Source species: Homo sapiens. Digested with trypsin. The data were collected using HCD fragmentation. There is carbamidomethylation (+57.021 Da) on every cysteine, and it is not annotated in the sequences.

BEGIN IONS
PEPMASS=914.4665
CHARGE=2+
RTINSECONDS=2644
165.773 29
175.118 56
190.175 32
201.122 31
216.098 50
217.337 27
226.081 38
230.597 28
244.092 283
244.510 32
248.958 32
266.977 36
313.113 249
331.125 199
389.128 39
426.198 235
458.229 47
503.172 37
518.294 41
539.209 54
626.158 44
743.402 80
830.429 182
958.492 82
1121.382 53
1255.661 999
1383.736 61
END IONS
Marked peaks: 175.118 [y1] | 518.294 [y4] | 743.402 [y6] | 830.429 [y7] | 958.492 [y8] | 1255.661 [y11] | 244.092 [b2] | 331.125 [b3] | 226.081 [b2-H2O] | 313.113 [b3-H2O] | 426.198 [b4-H2O] | 216.098 [a2] | 201.122 [internal SL]
Likeliest peptide: NESLQPSLQSPQTELR selected as M+1 0.90
Modifications: none; Molecular formula: C76H127N23O29; Intensity explained: 82%; Bonds covered: 8 of 15; Species: Homo sapiens; Observed mass: 1826.918 Da (M+1 peak); Order taken from the database: N1-E2, L4-Q5, P6-L8, P11-Q12, T13-L15